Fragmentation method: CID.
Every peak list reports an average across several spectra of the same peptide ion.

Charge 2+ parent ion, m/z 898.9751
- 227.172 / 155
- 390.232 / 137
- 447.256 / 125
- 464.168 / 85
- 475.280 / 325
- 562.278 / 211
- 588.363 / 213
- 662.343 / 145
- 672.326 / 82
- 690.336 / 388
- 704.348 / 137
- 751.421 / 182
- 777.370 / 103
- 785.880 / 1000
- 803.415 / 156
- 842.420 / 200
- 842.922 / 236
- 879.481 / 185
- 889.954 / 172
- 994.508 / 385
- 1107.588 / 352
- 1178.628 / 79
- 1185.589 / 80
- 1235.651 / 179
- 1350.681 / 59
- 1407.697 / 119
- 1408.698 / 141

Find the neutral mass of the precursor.
(m/z − 1.00728) × 2 = 1795.936 Da.

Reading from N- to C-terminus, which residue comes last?
K, lysine.

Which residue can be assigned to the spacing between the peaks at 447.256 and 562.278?
With a residue mass of 115.027, aspartate (D) matches the gap of 115.022.

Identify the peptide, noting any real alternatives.
ILYGDGALDQYLSQIK (prob. 0.99)

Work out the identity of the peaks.
b2 227.17 | b3 390.23 | b4 447.26 | y4 475.28 | b5 562.28 | y5 588.36 | a7 662.34 | b7-H2O 672.33 | b7 690.34 | y13²⁺ 704.35 | y6 751.42 | y14-NH3²⁺ 777.37 | y14²⁺ 785.88 | b8 803.42 | y15²⁺ 842.42 | y15²⁺+i 842.92 | y7 879.48 | prec-H2O²⁺ 889.95 | y8 994.51 | y9 1107.59 | y10 1178.63 | y11 1235.65 | y12 1350.68 | y13 1407.70 | y13+i 1408.70